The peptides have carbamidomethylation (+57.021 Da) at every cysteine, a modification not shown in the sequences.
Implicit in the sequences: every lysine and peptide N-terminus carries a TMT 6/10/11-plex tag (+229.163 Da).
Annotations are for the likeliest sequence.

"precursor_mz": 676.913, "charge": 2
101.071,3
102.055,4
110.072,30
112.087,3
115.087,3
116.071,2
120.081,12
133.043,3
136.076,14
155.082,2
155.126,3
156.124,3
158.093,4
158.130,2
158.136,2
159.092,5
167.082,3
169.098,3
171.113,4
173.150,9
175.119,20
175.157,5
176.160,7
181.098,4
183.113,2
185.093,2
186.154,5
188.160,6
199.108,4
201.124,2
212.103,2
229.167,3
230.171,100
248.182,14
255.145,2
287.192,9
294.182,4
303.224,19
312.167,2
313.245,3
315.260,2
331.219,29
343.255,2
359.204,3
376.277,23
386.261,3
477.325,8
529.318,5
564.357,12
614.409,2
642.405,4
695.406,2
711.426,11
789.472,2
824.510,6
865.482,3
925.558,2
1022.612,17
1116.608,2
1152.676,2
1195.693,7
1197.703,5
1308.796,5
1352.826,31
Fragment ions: 120.081 -> immonium F, 230.171 -> cleaved tag, 303.224 -> a1, 331.219 -> b1, 376.277 -> y1, 477.325 -> y2, 529.318 -> b3, 564.357 -> y3, 614.409 -> a4, 642.405 -> b4, 711.426 -> y4, 789.472 -> b5, 824.510 -> y5, 925.558 -> y6, 1022.612 -> y7, 1352.826 -> prec
Suggested sequence: TPTLFSTK, almost certain
Cleavages seen: 7 of 7
Source protein: Threonine--tRNA ligase, mitochondrial (TARS2, Q9BW92)
Location: 353-360
Organism: Homo sapiens
Observed mass: 1351.811 Da

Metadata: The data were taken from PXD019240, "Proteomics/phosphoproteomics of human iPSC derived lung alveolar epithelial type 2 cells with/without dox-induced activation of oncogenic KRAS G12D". The sample derives from Homo sapiens. The sample: strain: iPSC line with NKX2-1 GFP and SFTPC tdTomato reporters; material: iPSC-derived alveolar epithelial type 2 cells; genotype: doxycycline-inducible KRAS G12D in AAVS1; extract: whole proteome; tmt mix: doxycycline vs vehicle. Proteolytic enzyme: trypsin. Instrument: Q Exactive HF-X. These are deconvoluted peaks, so an ion of higher charge, the precursor included, can appear at its 1+ m/z.